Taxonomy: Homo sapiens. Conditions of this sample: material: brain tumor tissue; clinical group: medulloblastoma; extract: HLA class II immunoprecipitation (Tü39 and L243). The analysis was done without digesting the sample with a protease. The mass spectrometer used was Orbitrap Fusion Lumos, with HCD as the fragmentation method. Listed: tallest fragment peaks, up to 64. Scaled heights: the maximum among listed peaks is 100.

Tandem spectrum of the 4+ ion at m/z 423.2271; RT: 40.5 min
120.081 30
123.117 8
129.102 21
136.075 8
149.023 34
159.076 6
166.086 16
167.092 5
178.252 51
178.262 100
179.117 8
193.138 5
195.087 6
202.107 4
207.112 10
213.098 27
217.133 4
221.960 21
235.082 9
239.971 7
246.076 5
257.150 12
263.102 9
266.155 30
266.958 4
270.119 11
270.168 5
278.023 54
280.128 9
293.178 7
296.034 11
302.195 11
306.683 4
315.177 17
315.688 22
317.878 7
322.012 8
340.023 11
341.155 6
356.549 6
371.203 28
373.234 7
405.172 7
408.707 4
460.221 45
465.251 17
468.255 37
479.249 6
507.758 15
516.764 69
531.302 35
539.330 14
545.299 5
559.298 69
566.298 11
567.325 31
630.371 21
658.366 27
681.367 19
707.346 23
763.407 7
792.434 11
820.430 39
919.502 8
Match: GTRPFVISRSTFAGHG (confident)
PTMs: none
Molecular formula: C75H116N24O21
Theoretical neutral mass: 1688.8747 Da
Error: +2.7 ppm
Backbone bonds with an ion: 8 of 15
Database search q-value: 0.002
Protein match: Lysosomal alpha-glucosidase (GAA, P10253)
Residues the ladder does not order: G1-T2, P4-F5, S8-F12, H15-G16
Matched peaks:
| m/z | ion |
|---|---|
| 120.081 | F immonium |
| 159.076 | b2+ |
| 195.087 | y2-H2O+ |
| 213.098 | y2+ |
| 270.119 | y3+ |
| 315.177 | b3+ |
| 341.155 | y4+ |
| 460.221 | y9++ |
| 507.758 | y10-H2O++ |
| 516.764 | y10++ |
| 531.302 | a5+ |
| 559.298 | b5+ |
| 566.298 | y11++ |
| 630.371 | a6+ |
| 658.366 | b6+ |